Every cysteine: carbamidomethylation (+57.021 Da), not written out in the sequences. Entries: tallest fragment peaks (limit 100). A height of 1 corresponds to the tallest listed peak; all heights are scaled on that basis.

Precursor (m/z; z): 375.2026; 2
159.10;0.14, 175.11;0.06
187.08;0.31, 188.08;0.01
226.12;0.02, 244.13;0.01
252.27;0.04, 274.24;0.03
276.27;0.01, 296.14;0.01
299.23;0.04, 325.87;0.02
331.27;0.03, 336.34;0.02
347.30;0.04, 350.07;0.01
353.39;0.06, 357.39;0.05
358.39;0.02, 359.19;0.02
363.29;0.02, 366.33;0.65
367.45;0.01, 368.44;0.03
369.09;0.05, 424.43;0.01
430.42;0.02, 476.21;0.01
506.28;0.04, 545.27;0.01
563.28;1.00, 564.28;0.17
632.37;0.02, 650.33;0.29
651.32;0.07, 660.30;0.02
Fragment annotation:
563.28	y5
366.33	precursor-H2O 2+
187.08	b2
650.33	y6
564.28	y5 isotope
159.10	a2
651.32	y6 isotope
175.11	y1
506.28	y4
274.24	y2
632.37	y6-H2O
476.21	b5
Best hit: VSGMTVR - 0.99
Formula: C30H56N10O10S | Mass error: +0.7 ppm | Explained intensity: 82% | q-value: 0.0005

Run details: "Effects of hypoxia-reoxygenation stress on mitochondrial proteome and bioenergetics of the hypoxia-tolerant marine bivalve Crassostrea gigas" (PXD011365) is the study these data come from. Species of origin: Magallana gigas. The sample: material: gill mitochondria; extract: phosphoprotein-enriched mitochondrial proteins. Proteins were proteolysed with trypsin. Fragment tolerance: 0.5 m/z.